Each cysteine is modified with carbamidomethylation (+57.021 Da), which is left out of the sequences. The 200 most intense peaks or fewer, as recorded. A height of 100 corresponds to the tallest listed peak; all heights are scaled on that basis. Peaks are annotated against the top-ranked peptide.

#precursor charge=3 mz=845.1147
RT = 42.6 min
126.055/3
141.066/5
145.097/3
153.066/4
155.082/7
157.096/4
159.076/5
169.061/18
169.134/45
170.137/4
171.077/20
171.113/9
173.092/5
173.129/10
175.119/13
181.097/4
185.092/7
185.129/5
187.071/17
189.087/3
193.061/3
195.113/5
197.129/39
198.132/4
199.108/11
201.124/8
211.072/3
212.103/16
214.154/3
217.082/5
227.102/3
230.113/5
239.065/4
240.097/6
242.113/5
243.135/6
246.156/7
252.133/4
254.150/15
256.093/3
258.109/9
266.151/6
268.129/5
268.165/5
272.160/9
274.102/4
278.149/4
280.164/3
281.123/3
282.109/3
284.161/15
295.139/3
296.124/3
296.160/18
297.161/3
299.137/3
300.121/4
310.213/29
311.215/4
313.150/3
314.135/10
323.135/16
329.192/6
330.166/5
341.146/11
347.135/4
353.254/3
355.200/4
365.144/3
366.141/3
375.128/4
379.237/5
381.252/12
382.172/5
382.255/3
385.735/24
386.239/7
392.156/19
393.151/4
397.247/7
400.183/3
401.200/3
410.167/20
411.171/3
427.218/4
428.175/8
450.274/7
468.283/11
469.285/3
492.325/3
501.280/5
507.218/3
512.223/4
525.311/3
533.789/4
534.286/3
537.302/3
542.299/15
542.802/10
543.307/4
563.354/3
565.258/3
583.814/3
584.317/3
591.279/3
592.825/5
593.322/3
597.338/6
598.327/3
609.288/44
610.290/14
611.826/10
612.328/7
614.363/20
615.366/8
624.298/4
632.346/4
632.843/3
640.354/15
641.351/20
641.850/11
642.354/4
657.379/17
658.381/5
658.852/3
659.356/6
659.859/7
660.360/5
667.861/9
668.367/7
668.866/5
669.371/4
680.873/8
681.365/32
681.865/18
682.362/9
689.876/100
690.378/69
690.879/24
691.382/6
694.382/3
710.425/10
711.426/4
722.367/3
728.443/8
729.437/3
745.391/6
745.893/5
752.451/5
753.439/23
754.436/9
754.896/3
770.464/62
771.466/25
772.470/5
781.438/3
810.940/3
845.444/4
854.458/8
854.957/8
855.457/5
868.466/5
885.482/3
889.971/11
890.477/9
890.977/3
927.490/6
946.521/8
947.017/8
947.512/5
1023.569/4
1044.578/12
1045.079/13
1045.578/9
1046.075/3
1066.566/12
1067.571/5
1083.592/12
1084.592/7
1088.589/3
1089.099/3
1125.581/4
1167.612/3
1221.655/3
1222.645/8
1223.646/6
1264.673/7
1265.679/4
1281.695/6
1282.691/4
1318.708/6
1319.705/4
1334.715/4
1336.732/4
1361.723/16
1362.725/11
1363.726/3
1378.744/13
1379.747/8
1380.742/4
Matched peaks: y_1 = 175.12, y_2 = 246.16, y_6 = 657.38, y_6++ = 329.19, y_7 = 770.46, y_7++ = 385.74, y_8 = 885.48, y_10 = 1083.59, y_10++ = 542.30, y_11++ = 592.83, y_12 = 1281.70, y_12++ = 641.35, y_13 = 1378.74, y_13++ = 689.88, y_15++ = 810.94, y_16++ = 854.46, y_17++ = 889.97, y_18++ = 946.52, y_20++ = 1044.58, b_2 = 187.07, b_3 = 258.11, y_6-NH3 = 640.35, y_7-H2O = 752.45, y_7-NH3 = 753.44, y_8-NH3 = 868.47, y_10-NH3 = 1066.57, y_10-NH3++ = 533.79, y_11-NH3 = 1167.61, y_11-H2O++ = 583.81, y_12-NH3 = 1264.67, y_12-H2O++ = 632.35, y_13-NH3 = 1361.72, y_13-H2O++ = 680.87, y_13-NH3++ = 681.37, y_14-H2O++ = 745.39, b_2-H2O = 169.06, b_3-H2O = 240.10, b_4-H2O = 341.15, b_5-H2O = 428.18, b_7-H2O = 624.30, a_2 = 159.08, a_3 = 230.11, int AT-CO = 145.10, int AT-H2O = 155.08, int SP-CO = 157.10, int PV-CO = 169.13, int TS-H2O = 171.08, int PT-CO = 171.11, int AT = 173.09, int SL-CO = 173.13, int PT-H2O = 181.10, int SP = 185.09, int LA = 185.13, int TS = 189.09, int PP = 195.11, int PV = 197.13, int PT = 199.11, int SL = 201.12, int TD = 217.08, int EP = 227.10, int LE = 243.14, int LAS-H2O = 254.15, int SPV-H2O = 266.15, int LAS = 272.16, int PPT-H2O = 278.15, int SPV = 284.16, int PTD-H2O = 296.12, int PPT = 296.16, int PVL = 310.21, int PTD = 314.14, int SLE = 330.17, int PVLA = 381.25, int SPVL = 397.25, int SLEP = 427.22, int PVLAS = 468.28, int PPTPTD = 609.29, int PV-CO isotope = 170.14, int PV isotope = 198.13, int PPT isotope = 297.16, int PVL isotope = 311.22, int PVLA isotope = 382.26, y_7++ isotope = 386.24, int PVLAS isotope = 469.29, y_10-NH3++ isotope = 534.29, y_10++ isotope = 542.80, y_10++ 2nd isotope = 543.31, y_11-H2O++ isotope = 584.32, y_11++ isotope = 593.32, int PPTPTD isotope = 610.29, y_12-H2O++ isotope = 632.84, y_12++ isotope = 641.85, y_12++ 2nd isotope = 642.35, y_6 isotope = 658.38, y_13-NH3++ isotope = 681.87, y_13-NH3++ 2nd isotope = 682.36, y_13++ isotope = 690.38, y_13++ 2nd isotope = 690.88, y_13++ 3rd isotope = 691.38, y_14-H2O++ isotope = 745.89, y_7-NH3 isotope = 754.44, y_7 isotope = 771.47, y_7 2nd isotope = 772.47, y_16++ isotope = 854.96, y_16++ 2nd isotope = 855.46, y_17++ isotope = 890.48, y_17++ 2nd isotope = 890.98, y_18++ isotope = 947.02, y_18++ 2nd isotope = 947.51, y_20++ isotope = 1045.08, y_20++ 2nd isotope = 1045.58, y_20++ 3rd isotope = 1046.08, y_10-NH3 isotope = 1067.57, y_10 isotope = 1084.59, y_12-NH3 isotope = 1265.68, y_12 isotope = 1282.69, y_13-NH3 isotope = 1362.73, y_13-NH3 2nd isotope = 1363.73, y_13 isotope = 1379.75, y_13 2nd isotope = 1380.74
Likeliest peptide: EGATSPVLASLEPPTPTDLPSARAR
Confidence: firm
Could also be: none in contention
PTMs: none
Theoretical neutral mass: 2532.3184 Da
Error: +1.5 ppm
Bonds covered: 16 of 24
Measured neutral mass: 2532.322 Da

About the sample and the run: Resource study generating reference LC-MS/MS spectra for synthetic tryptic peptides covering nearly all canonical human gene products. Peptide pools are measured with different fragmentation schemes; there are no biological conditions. The sample: run type: standard. Fragmentation = HCD. No biological sample was used; the peptides were synthesised.